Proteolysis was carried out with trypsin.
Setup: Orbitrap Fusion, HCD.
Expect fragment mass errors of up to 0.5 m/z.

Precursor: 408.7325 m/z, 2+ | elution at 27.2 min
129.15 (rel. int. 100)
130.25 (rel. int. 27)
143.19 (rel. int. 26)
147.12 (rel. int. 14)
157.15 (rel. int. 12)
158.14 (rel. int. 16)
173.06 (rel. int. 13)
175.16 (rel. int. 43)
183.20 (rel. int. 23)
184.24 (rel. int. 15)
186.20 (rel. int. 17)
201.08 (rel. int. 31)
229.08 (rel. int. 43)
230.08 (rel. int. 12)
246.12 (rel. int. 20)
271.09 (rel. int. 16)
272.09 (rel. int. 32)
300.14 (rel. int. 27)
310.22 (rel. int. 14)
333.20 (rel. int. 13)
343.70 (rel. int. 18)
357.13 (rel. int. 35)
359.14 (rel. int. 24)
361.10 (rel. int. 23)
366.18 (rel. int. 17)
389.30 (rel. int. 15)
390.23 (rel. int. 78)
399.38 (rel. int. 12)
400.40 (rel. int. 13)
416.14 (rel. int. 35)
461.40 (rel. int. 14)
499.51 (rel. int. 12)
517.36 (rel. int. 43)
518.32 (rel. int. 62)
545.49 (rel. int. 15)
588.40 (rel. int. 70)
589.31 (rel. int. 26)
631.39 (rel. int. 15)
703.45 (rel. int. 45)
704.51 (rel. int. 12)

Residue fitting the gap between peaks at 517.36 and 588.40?
A residue mass of 71.04, that of alanine (A), matches the observed gap of 71.04.

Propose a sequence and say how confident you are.
IDATGAIR, high, 99%

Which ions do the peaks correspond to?
157.15 (y1-H2O+) | 158.14 (y1-NH3+) | 175.16 (y1+) | 201.08 (a2+) | 229.08 (b2+) | 272.09 (a3+) | 300.14 (b3+) | 359.14 (y3+) | 416.14 (y4+) | 517.36 (y5+) | 588.40 (y6+) | 589.31 (y6+ M+1) | 703.45 (y7+) | 704.51 (y7+ M+1)

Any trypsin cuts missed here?
No, none.

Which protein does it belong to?
23S rRNA (Guanosine(2251)-2'-O)-methyltransferase RlmB (rlmB, A0AAX3WI13), residues 238 to 245; number of other genes with the same peptide: 2.